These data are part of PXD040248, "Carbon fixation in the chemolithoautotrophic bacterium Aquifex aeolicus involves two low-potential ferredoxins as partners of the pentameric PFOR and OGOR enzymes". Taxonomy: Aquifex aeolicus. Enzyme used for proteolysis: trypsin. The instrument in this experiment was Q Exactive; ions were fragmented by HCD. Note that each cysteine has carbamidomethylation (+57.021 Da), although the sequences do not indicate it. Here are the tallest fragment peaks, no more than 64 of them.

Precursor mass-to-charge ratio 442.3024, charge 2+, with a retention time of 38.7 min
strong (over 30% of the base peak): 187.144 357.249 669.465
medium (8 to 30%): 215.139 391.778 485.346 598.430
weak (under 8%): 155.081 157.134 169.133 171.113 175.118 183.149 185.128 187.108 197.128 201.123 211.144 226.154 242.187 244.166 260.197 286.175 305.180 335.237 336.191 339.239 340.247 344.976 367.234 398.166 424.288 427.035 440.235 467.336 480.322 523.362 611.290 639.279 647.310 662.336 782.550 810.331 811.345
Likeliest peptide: TLAIKPIK - high
Molecular formula: C42H78N10O10
Calculated mass: 882.5902 Da
Mass error: +0.0 ppm
Backbone bonds with an ion: 6 of 7
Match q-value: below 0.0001
Taxon: Aquifex aeolicus
Precursor neutral mass: 882.590 Da
Ions assigned: y2 260.197, y3 357.249, y4 485.346, y5 598.430, y6 669.465, y6(2+) 335.237, y7 782.550, y7(2+) 391.778, b2 215.139, b3 286.175, y2-H2O 242.187, y3-H2O 339.239, y4-H2O 467.336, b2-H2O 197.128, a2 187.144, LA-CO internal 157.134, PI-CO internal 183.149, LA internal 185.128, PI internal 211.144, KP internal 226.154